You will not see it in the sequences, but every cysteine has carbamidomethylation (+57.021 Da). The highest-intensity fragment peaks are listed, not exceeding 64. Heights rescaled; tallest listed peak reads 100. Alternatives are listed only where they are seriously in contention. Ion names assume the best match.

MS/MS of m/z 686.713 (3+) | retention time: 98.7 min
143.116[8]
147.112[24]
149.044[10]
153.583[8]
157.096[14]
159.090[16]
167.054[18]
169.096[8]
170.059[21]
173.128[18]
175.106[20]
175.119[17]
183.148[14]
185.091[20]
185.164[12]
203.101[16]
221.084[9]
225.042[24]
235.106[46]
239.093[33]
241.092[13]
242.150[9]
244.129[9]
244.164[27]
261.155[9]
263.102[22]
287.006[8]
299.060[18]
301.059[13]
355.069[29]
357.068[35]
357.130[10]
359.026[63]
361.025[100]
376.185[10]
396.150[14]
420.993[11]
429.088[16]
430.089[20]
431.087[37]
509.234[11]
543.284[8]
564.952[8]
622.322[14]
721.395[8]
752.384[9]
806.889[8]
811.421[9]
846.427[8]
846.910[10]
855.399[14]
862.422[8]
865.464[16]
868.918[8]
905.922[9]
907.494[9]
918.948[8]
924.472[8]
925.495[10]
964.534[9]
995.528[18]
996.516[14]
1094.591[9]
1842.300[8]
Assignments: 147.112 [y1], 244.164 [y2], 752.384 [y6], 865.464 [y7], 964.534 [y8], 721.395 [y13 2+], 263.102 [b2], 376.185 [b3], 811.421 [b7], 924.472 [b8], 995.528 [b9], 1094.591 [b10], 235.106 [a2]
Putative peptide: DFLLQHGIAVVIEEHLPK - 99%
Formula: C96H152N24O26
Calculated monoisotopic mass: 2057.1310 Da
Bond coverage: 11 of 17

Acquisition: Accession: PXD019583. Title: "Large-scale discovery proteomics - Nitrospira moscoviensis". The sample under study is from Nitrospira moscoviensis. The sample: run type: fraction series; strain: M-1; genome: NZ_CP011801.1; material: cells; medium: NOB mineral salts medium with nitrite; setting: membrane bioreactor, steady state; extract: soluble protein fraction, high pH reversed-phase fractionated; fraction: high pH fraction 6. Protease: trypsin. Mass spectrometer: Q Exactive.